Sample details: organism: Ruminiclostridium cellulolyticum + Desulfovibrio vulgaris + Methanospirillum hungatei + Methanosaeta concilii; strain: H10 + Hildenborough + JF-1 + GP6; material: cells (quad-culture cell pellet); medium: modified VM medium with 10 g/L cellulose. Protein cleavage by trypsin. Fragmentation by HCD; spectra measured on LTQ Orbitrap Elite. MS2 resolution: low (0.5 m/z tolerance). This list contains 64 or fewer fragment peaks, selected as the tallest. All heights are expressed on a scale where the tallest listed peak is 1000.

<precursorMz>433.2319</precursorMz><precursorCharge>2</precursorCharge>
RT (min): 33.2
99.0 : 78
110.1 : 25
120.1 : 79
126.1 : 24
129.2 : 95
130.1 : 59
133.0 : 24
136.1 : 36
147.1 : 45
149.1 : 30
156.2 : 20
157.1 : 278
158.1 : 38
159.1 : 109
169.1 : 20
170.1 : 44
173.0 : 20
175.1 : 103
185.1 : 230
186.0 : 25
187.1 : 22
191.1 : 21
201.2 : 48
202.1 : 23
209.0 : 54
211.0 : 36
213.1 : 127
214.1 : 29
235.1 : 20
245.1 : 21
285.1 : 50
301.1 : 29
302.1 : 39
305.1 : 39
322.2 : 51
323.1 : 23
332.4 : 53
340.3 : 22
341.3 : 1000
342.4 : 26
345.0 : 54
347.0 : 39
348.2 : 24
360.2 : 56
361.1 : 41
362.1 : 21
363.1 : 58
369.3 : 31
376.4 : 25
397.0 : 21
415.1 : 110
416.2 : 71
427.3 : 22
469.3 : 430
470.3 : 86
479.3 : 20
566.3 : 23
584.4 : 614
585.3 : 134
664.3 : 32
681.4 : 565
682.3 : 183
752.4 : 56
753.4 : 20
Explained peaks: y(1) +R 175.1; y(2) +F 322.2; y(3) +F 469.3; y(4) +D 584.4; y(5) +P 681.4; y(5)^2 341.3; y(6) +A 752.4; b(2) +LA 185.1; y(2)-17 305.1; y(4)-18 566.3; y(5)-17 664.3; a(2) or y(1)-18 157.1; Imm-F 120.1; y(3) 13C 470.3; y(4) 13C 585.3; y(5) 13C 682.3; y(6) 13C 753.4
Top hit: LAPDFFR
Match confidence: secure, 99%
Alternative assignments: none close
PTMs: none | Formula: C42H60N10O10 | Share of listed intensity explained: 67% | Protein: N-acetylglucosaminyldiphosphoundecaprenol N-acetyl-beta-D-mannosaminyltransferase (Ccel_2921, B8I8B5) | Protein's organism: Ruminiclostridium cellulolyticum | Measured neutral mass: 864.449 Da | Stretches of unproven order: none